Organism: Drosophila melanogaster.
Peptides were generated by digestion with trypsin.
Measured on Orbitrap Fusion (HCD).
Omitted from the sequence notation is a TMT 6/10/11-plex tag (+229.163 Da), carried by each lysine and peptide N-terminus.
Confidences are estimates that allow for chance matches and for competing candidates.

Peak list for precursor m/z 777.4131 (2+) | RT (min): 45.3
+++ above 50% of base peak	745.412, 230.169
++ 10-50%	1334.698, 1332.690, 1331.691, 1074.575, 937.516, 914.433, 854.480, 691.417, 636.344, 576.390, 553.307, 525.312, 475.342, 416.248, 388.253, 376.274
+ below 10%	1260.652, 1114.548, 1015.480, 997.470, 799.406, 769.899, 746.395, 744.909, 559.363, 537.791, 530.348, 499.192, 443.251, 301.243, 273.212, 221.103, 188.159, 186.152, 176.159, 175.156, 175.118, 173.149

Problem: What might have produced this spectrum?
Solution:
1. WHM[+15.9949]YDTVK - high, 99%

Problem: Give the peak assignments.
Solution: 230.169 -> tag ion, 376.274 -> y1, 388.253 -> a1, 416.248 -> b1, 475.342 -> y2, 525.312 -> a2, 553.307 -> b2, 559.363 -> y3-NH3, 576.390 -> y3, 636.344 -> b3-CH4SO, 691.417 -> y4, 745.412 -> prec-CH4SO^2+, 799.406 -> b4-CH4SO, 854.480 -> y5, 914.433 -> b5-CH4SO, 937.516 -> y6-CH4SO, 1015.480 -> b6-CH4SO, 1074.575 -> y7-CH4SO, 1114.548 -> b7-CH4SO